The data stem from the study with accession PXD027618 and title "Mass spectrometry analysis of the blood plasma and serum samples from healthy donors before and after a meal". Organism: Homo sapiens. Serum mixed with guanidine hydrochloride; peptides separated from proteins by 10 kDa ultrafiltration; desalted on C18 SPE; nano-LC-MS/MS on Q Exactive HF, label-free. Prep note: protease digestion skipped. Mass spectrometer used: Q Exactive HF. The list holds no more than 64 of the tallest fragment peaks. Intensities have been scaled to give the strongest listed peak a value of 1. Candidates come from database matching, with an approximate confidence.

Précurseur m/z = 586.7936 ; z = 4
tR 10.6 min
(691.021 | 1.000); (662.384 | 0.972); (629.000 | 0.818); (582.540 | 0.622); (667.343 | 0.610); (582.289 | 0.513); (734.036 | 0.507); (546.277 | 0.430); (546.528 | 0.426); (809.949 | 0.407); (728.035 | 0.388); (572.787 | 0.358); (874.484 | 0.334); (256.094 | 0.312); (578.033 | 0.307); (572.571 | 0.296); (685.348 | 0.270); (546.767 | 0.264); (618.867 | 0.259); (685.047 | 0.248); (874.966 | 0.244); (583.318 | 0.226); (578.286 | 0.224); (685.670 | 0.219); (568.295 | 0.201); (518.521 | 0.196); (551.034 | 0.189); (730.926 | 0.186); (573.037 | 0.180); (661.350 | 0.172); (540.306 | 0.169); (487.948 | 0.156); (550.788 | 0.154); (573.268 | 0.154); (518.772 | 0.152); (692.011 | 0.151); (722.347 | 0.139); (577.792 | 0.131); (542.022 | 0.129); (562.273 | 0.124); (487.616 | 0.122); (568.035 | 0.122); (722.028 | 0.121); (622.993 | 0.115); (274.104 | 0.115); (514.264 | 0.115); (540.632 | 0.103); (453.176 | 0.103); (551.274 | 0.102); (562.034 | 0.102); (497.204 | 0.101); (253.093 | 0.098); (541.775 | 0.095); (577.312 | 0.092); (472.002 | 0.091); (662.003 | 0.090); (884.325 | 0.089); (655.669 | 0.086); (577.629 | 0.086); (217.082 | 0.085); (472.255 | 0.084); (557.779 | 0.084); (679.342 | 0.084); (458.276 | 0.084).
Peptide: GSEADHEGTHSTKRGHAKSRPV
Reliability: 90%
Not ruled out: n/a
Modifications: none; Theoretical neutral mass: 2343.1428 Da; Precursor mass error: +1.1 ppm; Protein: Fibrinogen alpha chain (FGA, P02671); Location: 608-629; Protein's organism: Homo sapiens; Residues the ladder does not order: G1-S2, G8-T9, T12-K18, S19-V22
Assigned peaks: y19+++ at 691.021, y12++ at 662.384, y17+++ at 629.000, precursor-NH3++++ at 582.540, y18+++ at 667.343, precursor-H2O++++ at 582.289, y20+++ at 734.036, y15++ at 809.949, y16++ at 874.484, b3-H2O at 256.094, y11++ at 618.867, y16+++ at 583.318, y19++++ at 518.521, y20++++ isotope at 551.034, y13++ at 730.926, y15+++ at 540.306, y13+++ isotope at 487.948, y20++++ at 550.788, y19++++ isotope at 518.772, y13+++ at 487.616, b3 at 274.104, y15+++ isotope at 540.632, int(EADH) at 453.176, int(DH) at 253.093, b9 at 884.325, int(SE) at 217.082, y4 at 458.276